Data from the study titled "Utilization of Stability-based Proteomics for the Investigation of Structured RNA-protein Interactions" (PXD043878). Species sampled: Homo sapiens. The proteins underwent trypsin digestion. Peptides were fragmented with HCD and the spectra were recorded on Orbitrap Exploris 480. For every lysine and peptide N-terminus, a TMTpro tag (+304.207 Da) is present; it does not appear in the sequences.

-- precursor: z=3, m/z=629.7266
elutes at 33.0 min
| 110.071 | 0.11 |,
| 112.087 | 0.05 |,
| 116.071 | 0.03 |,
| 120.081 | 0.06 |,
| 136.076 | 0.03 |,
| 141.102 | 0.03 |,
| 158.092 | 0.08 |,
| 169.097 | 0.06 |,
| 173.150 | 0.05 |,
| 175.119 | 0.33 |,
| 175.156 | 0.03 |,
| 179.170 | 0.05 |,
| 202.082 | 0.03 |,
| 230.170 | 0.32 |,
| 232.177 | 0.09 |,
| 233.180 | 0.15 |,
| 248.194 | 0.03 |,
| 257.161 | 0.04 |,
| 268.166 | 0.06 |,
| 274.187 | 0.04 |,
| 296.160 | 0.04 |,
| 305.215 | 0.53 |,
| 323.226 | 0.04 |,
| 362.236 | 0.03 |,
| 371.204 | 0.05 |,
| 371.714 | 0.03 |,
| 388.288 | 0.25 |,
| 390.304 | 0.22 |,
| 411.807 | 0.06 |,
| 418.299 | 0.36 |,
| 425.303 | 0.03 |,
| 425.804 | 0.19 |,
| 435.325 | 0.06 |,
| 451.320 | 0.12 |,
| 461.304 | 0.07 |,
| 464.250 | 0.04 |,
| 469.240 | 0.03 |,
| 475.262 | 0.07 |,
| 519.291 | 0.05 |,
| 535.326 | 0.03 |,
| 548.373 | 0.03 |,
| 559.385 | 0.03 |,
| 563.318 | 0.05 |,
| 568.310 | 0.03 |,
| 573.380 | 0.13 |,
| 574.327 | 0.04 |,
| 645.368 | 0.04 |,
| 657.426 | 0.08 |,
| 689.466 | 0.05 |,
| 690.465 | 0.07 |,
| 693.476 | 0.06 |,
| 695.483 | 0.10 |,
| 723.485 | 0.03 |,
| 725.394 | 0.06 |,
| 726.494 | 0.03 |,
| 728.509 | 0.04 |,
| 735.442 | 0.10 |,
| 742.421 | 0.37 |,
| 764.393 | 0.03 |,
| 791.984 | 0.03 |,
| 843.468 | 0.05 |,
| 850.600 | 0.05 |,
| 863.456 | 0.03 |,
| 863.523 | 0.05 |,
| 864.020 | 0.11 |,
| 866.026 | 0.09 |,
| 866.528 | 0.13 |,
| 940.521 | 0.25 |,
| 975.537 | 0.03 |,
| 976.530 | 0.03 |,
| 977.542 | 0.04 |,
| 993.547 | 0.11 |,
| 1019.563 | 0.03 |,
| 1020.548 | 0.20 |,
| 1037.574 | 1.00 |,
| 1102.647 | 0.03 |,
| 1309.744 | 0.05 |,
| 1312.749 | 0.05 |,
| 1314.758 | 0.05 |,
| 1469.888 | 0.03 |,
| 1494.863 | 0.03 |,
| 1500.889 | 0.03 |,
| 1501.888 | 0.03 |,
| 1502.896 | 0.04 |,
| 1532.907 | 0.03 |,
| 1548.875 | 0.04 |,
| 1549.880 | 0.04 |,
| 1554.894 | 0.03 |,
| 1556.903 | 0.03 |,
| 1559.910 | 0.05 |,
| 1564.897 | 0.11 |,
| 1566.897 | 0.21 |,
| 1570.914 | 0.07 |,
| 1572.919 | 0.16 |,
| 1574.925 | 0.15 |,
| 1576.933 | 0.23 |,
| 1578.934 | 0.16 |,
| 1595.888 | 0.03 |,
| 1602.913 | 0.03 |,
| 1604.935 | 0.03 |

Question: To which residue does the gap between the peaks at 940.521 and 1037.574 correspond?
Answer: The difference is 97.053, which corresponds to proline (P), residue mass 97.053.

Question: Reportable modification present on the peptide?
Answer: No, none to report.

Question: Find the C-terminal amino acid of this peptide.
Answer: It is arginine (R).

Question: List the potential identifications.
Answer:
- IKPPTPAVSNVR, 0.99

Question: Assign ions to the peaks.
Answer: Imm-R-17 at 112.09, int PA-28 at 141.10, y1-17 at 158.09, int PA at 169.10, y1 at 175.12, int SN at 202.08, y2-17 at 257.16, int PAV at 268.17, y2 at 274.19, int PPT at 296.16, whole tag at 305.22, y3-17 at 371.20, y7^2 at 371.71, a1 at 390.30, b1 at 418.30, b2^2 at 425.80, int PPTPA at 464.25, int PAVSN at 469.24, y4 at 475.26, y10^2 at 519.29, int PPTPAV at 563.32, int PAVSNV at 568.31, b5^2 at 573.38, y5 at 574.33, y6 at 645.37, b7^2 at 657.43, y7-17 at 725.39, y11^2 at 735.44, y7 at 742.42, y8 at 843.47, b2 at 850.60, y9 at 940.52, y10-18 at 1019.56, y10-17 at 1020.55, y10 at 1037.57, y11 at 1469.89

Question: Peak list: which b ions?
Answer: b1, b2, b5 and b7.

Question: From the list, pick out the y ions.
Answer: y1, y2, y4, y5, y6, y7, y8, y9, y10 and y11.

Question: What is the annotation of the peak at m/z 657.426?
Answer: At m/z 657.426: b7^2, corresponding to the first 7 residues (IKPPTPA), charge 2+.

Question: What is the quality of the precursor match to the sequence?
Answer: Calculated m/z: 629.7272; error: -1.0 ppm.